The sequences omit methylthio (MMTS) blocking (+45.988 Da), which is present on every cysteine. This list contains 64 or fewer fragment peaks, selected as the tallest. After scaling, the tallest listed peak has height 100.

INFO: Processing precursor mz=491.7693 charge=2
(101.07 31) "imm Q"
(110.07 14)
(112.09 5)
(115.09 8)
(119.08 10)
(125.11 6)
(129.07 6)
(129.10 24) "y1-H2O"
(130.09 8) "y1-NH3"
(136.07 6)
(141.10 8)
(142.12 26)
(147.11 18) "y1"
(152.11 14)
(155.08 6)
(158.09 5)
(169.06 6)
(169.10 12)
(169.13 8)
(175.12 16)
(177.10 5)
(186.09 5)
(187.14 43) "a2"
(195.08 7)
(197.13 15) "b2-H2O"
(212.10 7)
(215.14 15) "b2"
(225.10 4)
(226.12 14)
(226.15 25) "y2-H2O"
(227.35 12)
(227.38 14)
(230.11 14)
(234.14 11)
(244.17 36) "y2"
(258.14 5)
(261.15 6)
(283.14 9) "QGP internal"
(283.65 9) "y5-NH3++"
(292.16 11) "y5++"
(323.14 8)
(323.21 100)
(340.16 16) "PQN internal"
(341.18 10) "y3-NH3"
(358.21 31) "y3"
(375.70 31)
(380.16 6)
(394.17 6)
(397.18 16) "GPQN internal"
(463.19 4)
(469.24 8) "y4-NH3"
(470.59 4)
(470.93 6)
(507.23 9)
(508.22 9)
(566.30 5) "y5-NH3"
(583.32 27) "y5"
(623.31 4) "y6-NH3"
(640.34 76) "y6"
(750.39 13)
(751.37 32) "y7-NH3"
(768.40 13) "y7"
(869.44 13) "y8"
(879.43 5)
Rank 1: LTQGPQNPK (firm, 99%)
PTMs: none
Theoretical neutral mass: 981.5243 Da
Intensity explained: 52%
Protein: Acyl-coenzyme A thioesterase 9, mitochondrial (ACOT9, Q9Y305)
Position in protein: 22-30
Measured neutral mass: 981.524 Da
Specificity: one end was not made by the enzyme

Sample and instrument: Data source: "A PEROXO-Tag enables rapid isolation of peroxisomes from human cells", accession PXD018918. In terms of species, the sample is from Homo sapiens. Sample details: strain: HEK293T; material: whole-cell lysate; extract: none (whole-cell digest); pool: Control-PEROXO and HA-PEROXO cells combined, high pH fractionated. Enzymatic digestion was performed using trypsin. Instrument used: Q Exactive HF-X.